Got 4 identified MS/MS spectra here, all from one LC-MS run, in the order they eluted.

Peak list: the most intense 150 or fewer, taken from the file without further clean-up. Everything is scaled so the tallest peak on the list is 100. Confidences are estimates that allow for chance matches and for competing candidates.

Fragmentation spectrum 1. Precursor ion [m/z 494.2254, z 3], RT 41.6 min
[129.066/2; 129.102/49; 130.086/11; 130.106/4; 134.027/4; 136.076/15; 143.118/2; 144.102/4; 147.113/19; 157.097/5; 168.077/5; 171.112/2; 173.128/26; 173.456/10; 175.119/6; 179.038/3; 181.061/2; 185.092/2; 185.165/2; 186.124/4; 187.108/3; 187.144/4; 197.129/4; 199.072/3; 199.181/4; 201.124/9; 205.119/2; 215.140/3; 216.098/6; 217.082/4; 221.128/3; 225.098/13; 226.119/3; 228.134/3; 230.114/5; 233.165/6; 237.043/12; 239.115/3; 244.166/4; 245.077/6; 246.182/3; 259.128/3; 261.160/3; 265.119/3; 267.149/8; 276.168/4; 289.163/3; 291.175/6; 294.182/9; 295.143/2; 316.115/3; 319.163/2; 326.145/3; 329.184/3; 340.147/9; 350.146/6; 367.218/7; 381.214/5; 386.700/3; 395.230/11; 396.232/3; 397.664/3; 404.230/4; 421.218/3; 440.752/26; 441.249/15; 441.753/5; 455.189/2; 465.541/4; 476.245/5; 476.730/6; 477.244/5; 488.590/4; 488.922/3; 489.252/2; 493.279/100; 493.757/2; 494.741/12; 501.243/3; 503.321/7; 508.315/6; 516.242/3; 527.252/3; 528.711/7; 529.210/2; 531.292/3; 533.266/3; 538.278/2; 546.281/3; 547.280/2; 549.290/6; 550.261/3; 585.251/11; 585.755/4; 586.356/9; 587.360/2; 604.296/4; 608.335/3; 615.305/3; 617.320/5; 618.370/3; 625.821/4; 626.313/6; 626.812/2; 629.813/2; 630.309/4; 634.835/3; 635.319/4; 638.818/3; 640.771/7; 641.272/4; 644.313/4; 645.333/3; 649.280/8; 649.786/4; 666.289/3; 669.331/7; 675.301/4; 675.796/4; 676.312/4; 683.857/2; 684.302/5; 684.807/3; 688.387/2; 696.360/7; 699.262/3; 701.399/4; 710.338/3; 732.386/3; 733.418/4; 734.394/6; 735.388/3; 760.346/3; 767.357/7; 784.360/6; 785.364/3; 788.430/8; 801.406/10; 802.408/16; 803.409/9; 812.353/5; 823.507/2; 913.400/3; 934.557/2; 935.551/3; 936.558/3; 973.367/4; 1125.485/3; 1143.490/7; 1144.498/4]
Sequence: ISHTEEDC[+58.0055]LTFK [0.90]
Neutral mass: 1479.654 Da
Assignments: 129.10 [y1-H2O], 130.09 [y1-NH3], 130.11 [y1-H2O iso1], 147.11 [y1], 173.13 [a2], 201.12 [b2], 276.17 [y2-H2O], 294.18 [y2], 326.15 [int SHT], 395.23 [y3], 396.23 [y3 iso1], 397.66 [b7-H2O(2+)], 421.22 [b4-H2O], 455.19 [int SHTE], 508.32 [y4], 550.26 [b5-H2O], 585.25 [b10-H2O(2+)], 585.76 [b10-H2O(2+) iso1], 640.77 [y10(2+)], 641.27 [y10(2+) iso1], 669.33 [y5], 675.30 [y11-H2O(2+)], 675.80 [y11-H2O(2+) iso1], 684.30 [y11(2+)], 684.81 [y11(2+) iso1], 784.36 [y6], 785.36 [y6 iso1], 812.35 [b7], 913.40 [y7], 973.37 [b8], 1125.49 [y9-H2O], 1143.49 [y9], 1144.50 [y9 iso1]

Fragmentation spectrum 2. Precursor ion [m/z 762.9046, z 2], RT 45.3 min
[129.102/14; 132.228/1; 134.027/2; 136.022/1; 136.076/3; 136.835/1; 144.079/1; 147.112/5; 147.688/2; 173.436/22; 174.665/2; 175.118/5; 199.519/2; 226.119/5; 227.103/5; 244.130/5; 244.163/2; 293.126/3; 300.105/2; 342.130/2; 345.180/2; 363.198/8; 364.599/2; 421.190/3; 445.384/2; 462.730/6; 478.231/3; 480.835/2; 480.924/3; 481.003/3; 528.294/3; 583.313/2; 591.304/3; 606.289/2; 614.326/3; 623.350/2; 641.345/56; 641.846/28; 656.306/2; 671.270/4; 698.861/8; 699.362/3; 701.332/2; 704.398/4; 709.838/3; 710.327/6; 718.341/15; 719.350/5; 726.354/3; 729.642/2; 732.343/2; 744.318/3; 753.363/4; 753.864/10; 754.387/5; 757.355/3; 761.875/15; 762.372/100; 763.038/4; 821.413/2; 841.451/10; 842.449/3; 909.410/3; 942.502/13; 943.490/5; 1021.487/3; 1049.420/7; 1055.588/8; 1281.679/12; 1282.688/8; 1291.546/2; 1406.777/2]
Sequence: KDPEITHLIDSTR [0.99]
Calculated mass: 1523.7944 Da
Matched intensity: 42%
Neutral mass: 1523.795 Da
Order not fixed by the main ion series: P3-E4, S11-T12
Assignments: 175.12 [y1], 226.12 [b2-H2O], 227.10 [b2-NH3], 244.13 [b2], 342.13 [int DPE], 345.18 [y3-H2O], 363.20 [y3], 478.23 [y4], 528.29 [y9(2+)], 583.31 [b5], 591.30 [y5], 641.35 [y11(2+)], 641.85 [y11(2+) iso1], 698.86 [y12(2+)], 699.36 [y12(2+) iso1], 704.40 [y6], 754.39 [precursor-NH3(2+)], 821.41 [b7], 841.45 [y7], 842.45 [y7 iso1], 942.50 [y8], 943.49 [y8 iso1], 1055.59 [y9], 1281.68 [y11], 1282.69 [y11 iso1]

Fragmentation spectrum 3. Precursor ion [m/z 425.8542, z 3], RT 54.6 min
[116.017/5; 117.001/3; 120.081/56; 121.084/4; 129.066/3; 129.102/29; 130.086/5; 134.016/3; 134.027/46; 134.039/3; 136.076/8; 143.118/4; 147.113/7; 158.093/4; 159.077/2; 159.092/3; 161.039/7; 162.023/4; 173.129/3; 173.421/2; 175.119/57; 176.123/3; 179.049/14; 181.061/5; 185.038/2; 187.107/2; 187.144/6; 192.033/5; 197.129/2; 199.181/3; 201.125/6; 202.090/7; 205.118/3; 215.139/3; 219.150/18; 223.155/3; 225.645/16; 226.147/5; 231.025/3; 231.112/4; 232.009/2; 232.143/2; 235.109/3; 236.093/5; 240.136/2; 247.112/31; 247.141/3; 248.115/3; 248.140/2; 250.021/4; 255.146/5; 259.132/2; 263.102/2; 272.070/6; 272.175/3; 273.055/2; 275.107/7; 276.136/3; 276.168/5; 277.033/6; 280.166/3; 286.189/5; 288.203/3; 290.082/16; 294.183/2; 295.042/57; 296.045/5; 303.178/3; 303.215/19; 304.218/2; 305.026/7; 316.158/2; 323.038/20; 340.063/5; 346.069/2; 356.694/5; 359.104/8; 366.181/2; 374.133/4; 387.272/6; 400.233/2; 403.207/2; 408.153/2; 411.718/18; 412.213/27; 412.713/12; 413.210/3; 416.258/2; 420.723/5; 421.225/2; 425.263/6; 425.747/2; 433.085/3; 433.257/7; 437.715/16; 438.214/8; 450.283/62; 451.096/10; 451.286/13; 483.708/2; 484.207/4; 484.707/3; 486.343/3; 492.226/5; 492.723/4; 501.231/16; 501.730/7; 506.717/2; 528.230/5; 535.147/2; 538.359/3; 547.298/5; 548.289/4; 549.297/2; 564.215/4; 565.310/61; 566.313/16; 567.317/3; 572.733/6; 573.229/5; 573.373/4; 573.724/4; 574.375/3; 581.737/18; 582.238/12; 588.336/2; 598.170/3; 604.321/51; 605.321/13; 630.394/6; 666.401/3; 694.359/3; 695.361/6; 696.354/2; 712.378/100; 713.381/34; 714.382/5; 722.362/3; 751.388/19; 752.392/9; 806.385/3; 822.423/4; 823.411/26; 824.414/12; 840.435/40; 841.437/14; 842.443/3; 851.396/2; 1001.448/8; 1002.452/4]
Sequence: IC[+58.0055]C[+58.0055]QFDFKR [0.90]
Neutral mass: 1274.541 Da
Assignments: 120.08 [imm(F)], 121.08 [imm(F) iso1], 158.09 [y1-NH3], 175.12 [y1], 176.12 [y1 iso1], 225.65 [y3(2+)], 226.15 [y3(2+) iso1], 235.11 [int FD-CO], 247.11 [a2], 248.12 [a2 iso1], 248.14 [int QF-CO], 263.10 [int FD], 275.11 [b2], 276.14 [int QF], 276.17 [int FK], 286.19 [y2-NH3], 290.08 [int C[+58.0055]Q], 295.04 [int C[+58.0055]C[+58.0055]-CO], 296.05 [int C[+58.0055]C[+58.0055]-CO iso1], 303.22 [y2], 304.22 [y2 iso1], 323.04 [int C[+58.0055]C[+58.0055]], 356.69 [y5(2+)], 411.72 [y6-H2O(2+)], 412.21 [y6-NH3(2+)], 412.71 [y6-NH3(2+) iso1], 413.21 [y6-NH3(2+) iso2], 420.72 [y6(2+)], 421.23 [y6(2+) iso1], 433.26 [y3-NH3], 450.28 [y3], 451.10 [int C[+58.0055]C[+58.0055]Q], 451.29 [y3 iso1], 492.23 [y7-H2O(2+)], 492.72 [y7-H2O(2+) iso1], 501.23 [y7(2+)], 501.73 [y7(2+) iso1], 547.30 [y4-H2O], 548.29 [y4-NH3], 549.30 [y4-NH3 iso1], 565.31 [y4], 566.31 [y4 iso1], 567.32 [y4 iso2], 572.73 [y8-H2O(2+)], 573.23 [y8-H2O(2+) iso1], 573.72 [y8-H2O(2+) iso2], 581.74 [y8(2+)], 582.24 [y8(2+) iso1], 598.17 [int C[+58.0055]C[+58.0055]QF], 712.38 [y5], 713.38 [y5 iso1], 714.38 [y5 iso2], 822.42 [y6-H2O], 823.41 [y6-NH3], 824.41 [y6-NH3 iso1], 840.44 [y6], 841.44 [y6 iso1], 842.44 [y6 iso2], 1001.45 [y7], 1002.45 [y7 iso1]

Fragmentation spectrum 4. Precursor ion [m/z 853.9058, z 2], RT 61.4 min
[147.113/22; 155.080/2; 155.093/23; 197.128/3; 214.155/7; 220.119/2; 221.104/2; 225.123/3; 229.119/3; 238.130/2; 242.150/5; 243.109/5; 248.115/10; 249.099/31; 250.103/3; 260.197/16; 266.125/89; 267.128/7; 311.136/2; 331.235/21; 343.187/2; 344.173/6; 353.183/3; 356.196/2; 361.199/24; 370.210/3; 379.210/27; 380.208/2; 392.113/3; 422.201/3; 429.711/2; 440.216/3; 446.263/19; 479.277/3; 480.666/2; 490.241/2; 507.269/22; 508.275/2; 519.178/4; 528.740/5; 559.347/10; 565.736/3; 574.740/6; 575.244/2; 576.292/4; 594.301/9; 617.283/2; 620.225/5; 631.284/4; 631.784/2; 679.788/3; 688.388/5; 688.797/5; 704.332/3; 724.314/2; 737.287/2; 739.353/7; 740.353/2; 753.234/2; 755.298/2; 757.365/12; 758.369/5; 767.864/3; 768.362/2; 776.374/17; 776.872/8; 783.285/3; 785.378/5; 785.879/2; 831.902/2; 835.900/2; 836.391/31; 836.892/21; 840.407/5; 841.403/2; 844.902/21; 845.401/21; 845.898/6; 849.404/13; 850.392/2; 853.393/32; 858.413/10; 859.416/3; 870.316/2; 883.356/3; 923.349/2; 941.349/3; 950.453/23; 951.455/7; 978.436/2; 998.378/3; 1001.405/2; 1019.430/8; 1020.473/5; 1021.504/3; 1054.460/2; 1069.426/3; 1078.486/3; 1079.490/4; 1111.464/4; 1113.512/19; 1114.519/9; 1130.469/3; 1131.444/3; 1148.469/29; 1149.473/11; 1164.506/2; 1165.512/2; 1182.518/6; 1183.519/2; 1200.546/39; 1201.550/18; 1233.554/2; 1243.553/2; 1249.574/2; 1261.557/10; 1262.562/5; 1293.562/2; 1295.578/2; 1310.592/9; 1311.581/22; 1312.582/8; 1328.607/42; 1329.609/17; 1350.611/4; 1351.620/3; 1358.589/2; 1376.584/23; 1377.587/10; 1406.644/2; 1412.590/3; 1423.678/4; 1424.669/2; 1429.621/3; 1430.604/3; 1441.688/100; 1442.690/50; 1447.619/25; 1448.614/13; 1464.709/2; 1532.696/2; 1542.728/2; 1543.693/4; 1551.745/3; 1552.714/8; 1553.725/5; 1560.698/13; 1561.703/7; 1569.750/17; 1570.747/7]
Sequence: HQIQSYTC[+58.0055]EIDALK [0.90]
Neutral mass: 1705.797 Da
Assignments: 147.11 [y1], 214.16 [int QI-CO], 229.12 [int ID], 238.13 [a2], 242.15 [int QI], 248.12 [b2-H2O], 249.10 [b2-NH3], 250.10 [b2-NH3 iso1], 260.20 [y2], 266.13 [b2], 267.13 [b2 iso1], 331.24 [y3], 361.20 [b3-H2O], 370.21 [int QIQ], 379.21 [b3], 380.21 [b3 iso1], 392.11 [int TC[+58.0055]E], 429.71 [b7(2+)], 446.26 [y4], 479.28 [a4], 490.24 [b4-NH3], 507.27 [b4], 508.28 [b4 iso1], 519.18 [int C[+58.0055]EID], 559.35 [y5], 565.74 [b9-H2O(2+)], 574.74 [b9(2+)], 575.24 [b9(2+) iso1], 576.29 [b5-H2O], 594.30 [b5], 631.28 [b10(2+)], 631.78 [b10(2+) iso1], 679.79 [b11-H2O(2+)], 688.39 [y6], 688.80 [b11(2+)], 724.31 [b12(2+)], 739.35 [b6-H2O], 740.35 [b6-H2O iso1], 757.37 [b6], 758.37 [b6 iso1], 776.37 [y13-H2O(2+)], 776.87 [y13-H2O(2+) iso1], 785.38 [y13(2+)], 785.88 [y13(2+) iso1], 840.41 [b7-H2O], 841.40 [b7-H2O iso1], 844.90 [precursor-H2O(2+)], 845.40 [precursor-H2O(2+) iso1], 845.90 [precursor-H2O(2+) iso2], 849.40 [y7], 858.41 [b7], 859.42 [b7 iso1], 950.45 [y8], 951.46 [y8 iso1], 1019.43 [b8], 1113.51 [y9], 1114.52 [y9 iso1], 1130.47 [b9-H2O], 1131.44 [b9-NH3], 1148.47 [b9], 1149.47 [b9 iso1], 1200.55 [y10], 1201.55 [y10 iso1], 1233.55 [a10], 1243.55 [b10-H2O], 1261.56 [b10], 1262.56 [b10 iso1], 1310.59 [y11-H2O], 1311.58 [y11-NH3], 1312.58 [y11-NH3 iso1], 1328.61 [y11], 1329.61 [y11 iso1], 1376.58 [b11], 1377.59 [b11 iso1], 1423.68 [y12-H2O], 1424.67 [y12-H2O iso1], 1429.62 [b12-H2O], 1430.60 [b12-NH3], 1441.69 [y12], 1442.69 [y12 iso1], 1447.62 [b12], 1448.61 [b12 iso1], 1532.70 [a13], 1551.75 [y13-H2O], 1552.71 [y13-NH3], 1553.73 [y13-NH3 iso1], 1560.70 [b13], 1561.70 [b13 iso1], 1569.75 [y13], 1570.75 [y13 iso1]

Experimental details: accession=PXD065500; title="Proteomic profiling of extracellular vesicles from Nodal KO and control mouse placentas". The biological source of the sample is Mus musculus. EVs from digested placenta isolated by size exclusion chromatography; proteins stacked in SDS-PAGE gel band, reduced, alkylated, trypsin digested; nanoLC EASY-Spray C18, 3 h gradient, Orbitrap Fusion, HCD. Sample conditions: material: placental extracellular vesicles; time: embryonic day 10.5; extract: size exclusion chromatography EVs, gel band. Proteolytic enzyme: trypsin. The instrument in this experiment was Orbitrap Fusion.